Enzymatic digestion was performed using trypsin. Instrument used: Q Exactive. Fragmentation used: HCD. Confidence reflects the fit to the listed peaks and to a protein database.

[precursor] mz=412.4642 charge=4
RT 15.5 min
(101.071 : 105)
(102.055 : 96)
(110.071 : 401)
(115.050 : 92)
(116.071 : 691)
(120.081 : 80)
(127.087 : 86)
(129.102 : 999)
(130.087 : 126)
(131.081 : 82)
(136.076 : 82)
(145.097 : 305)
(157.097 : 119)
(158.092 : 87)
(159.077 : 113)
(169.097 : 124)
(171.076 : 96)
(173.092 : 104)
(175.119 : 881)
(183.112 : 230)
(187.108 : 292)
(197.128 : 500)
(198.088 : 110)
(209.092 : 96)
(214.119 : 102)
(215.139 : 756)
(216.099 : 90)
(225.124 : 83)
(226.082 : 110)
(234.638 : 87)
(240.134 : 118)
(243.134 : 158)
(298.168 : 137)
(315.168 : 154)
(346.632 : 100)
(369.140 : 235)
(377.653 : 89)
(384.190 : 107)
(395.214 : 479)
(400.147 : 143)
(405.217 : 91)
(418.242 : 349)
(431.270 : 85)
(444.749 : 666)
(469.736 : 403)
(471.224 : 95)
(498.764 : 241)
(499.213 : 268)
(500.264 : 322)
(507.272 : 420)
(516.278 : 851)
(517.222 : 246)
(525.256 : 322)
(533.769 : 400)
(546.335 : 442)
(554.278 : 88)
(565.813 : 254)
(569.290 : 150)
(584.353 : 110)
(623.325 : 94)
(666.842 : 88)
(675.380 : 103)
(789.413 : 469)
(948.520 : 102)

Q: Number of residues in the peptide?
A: Peptide length = 15 residues.

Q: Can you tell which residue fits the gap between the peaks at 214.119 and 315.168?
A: With a residue mass of 101.048, threonine (T) matches the gap of 101.049.

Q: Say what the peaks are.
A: 175.119 = y1 +R, 418.242 = y3 +KD, 546.335 = y4 +K, 675.380 = y5 +E, 395.214 = y6^2+ +N, 444.749 = y7^2+ +V, 516.278 = y8^2+ +E[Methyl], 565.813 = y9^2+ +V, 623.325 = y10^2+ +D, 666.842 = y11^2+ +S, 157.097 = b2 +VG, 214.119 = b3 +G, 315.168 = b4 +T, 517.222 = b6 +SD, 158.092 = y1-NH3, 507.272 = y8-H2O^2+, 384.190 = b5-H2O, 499.213 = b6-H2O, 129.102 = a2, 115.050 = int GG, 131.081 = int GT-CO, 159.077 = int GT, 198.088 = int GGT-H2O, 215.139 = int VE[Methyl]-CO, 216.099 = int GGT, 225.124 = int VE[Methyl]-H2O, 243.134 = int VE[Methyl], 102.055 = imm E

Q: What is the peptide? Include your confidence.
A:
- VGGTSDVE[Methyl]VNEKKDR | very likely

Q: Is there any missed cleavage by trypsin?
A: 2 in total, after K12 and K13.

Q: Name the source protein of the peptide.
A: 60 kDa heat shock protein, mitochondrial (HSPD1, P10809), residues 406 to 420.

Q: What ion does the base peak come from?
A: The peak at m/z 129.102 is the ion a2, which here means the first 2 residues (VG), charge 1+, minus CO.

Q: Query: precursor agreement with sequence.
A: Using the theoretical m/z of 412.4641, one obtains an error of +0.3 ppm.